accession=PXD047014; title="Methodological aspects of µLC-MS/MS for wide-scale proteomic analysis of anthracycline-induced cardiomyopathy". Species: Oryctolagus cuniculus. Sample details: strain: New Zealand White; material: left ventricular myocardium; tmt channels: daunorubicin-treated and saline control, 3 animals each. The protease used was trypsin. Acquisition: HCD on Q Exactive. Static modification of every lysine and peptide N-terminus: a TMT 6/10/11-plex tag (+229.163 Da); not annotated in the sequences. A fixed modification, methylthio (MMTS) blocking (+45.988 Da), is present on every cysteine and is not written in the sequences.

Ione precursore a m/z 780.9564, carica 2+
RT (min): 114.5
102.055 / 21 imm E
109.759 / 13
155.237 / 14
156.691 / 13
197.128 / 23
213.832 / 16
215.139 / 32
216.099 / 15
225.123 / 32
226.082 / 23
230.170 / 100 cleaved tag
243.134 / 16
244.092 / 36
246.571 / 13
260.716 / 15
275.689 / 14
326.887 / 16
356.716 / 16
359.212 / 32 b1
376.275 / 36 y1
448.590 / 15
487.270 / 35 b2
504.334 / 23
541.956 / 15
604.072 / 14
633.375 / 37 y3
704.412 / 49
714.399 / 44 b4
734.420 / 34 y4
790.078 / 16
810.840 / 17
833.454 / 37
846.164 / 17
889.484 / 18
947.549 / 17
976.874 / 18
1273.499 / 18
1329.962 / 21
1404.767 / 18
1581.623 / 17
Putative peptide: EQVQITQEK, high
PTMs: only the fixed ones | Share of listed intensity explained: 35% | Source protein: Titin (titin, O97791) | Order taken from the database: V3-Q4, Q7-E8